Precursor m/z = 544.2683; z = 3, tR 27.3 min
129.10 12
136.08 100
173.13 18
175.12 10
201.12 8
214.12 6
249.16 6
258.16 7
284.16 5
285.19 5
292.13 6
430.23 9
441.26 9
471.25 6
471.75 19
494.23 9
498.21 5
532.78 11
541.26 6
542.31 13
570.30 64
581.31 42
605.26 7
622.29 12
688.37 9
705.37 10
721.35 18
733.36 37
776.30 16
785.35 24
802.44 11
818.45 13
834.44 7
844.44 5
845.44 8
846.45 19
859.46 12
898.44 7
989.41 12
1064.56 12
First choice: RLGNEYLYQEM[Oxidation]AK
Confidence: 0.99
Runners-up: nothing close
Modified residues: oxidation on M11 | Molecular formula: C71H111N19O23S | Calculated monoisotopic mass: 1629.7821 Da | Error: +0.6 ppm | Matched intensity: 63% | Species: Frankia alni | Order taken from the database: R1-N4, E10-K13
Peaks accounted for: 136.08 [imm. Y] | 570.30 [b5+] | 733.36 [b6+] | 785.35 [y6+] | 846.45 [b7+] | 721.35 [y6-CH4SO+] | 818.45 [a7+] | 542.31 [a5+] | 129.10 [y1-H2O+] | 622.29 [y5+] | 705.37 [a6+] | 494.23 [y4+] | 441.26 [b4+] | 430.23 [y4-CH4SO+] | 201.12 [y2-NH3+] | 605.26 [y5-NH3+] | 834.44 [y7-CH4SO+] | 898.44 [y7+] | 292.13 [int. YQ]

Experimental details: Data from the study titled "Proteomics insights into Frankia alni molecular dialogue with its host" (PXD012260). Species of origin: Frankia alni ACN14a. Sample details: strain: ACN14a. Digestion: trypsin. The peptides were measured on Q Exactive.